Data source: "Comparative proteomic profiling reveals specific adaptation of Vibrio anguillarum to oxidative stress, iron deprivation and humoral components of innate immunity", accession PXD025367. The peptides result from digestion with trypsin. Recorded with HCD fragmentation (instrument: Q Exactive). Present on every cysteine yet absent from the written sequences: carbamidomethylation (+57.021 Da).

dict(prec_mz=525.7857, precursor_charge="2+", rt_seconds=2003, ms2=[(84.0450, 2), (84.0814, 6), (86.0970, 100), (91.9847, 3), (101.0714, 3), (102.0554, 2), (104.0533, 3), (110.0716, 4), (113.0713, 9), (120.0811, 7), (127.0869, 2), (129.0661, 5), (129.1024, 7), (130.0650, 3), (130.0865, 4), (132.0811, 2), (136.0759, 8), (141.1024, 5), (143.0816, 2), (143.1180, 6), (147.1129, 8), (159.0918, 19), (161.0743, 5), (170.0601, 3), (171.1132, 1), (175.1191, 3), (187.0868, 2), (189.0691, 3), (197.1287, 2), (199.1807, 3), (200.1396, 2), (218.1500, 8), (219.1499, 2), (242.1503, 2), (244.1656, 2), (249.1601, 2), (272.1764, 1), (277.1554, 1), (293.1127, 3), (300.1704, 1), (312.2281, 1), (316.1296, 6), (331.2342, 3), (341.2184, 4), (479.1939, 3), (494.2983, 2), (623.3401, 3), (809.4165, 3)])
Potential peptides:
1. AGLWEYIAK - 99%
PTMs: none; Chemical formula: C51H75N11O13; Calculated mass: 1049.5546 Da; Error: +2.2 ppm; Explained intensity: 75%; Stretches of unproven order: A1-G2
Assigned peaks: 84.05 [imm. E-H2O], 84.08 [imm. K-NH3], 86.10 [imm. L/I], 101.07 [a2], 102.06 [imm. E], 129.07 [b2], 129.10 [y1-H2O], 130.09 [y1-NH3], 136.08 [imm. Y], 143.12 [internal-GL-CO], 147.11 [y1], 159.09 [imm. W], 171.11 [internal-GL], 200.14 [y2-H2O], 218.15 [y2], 242.15 [b3], 249.16 [internal-YI-CO], 272.18 [internal-LW-CO], 277.16 [internal-YI], 293.11 [internal-EY], 300.17 [internal-LW], 316.13 [internal-WE], 331.23 [y3], 479.19 [internal-WEY], 494.30 [y4], 623.34 [y5], 809.42 [y6]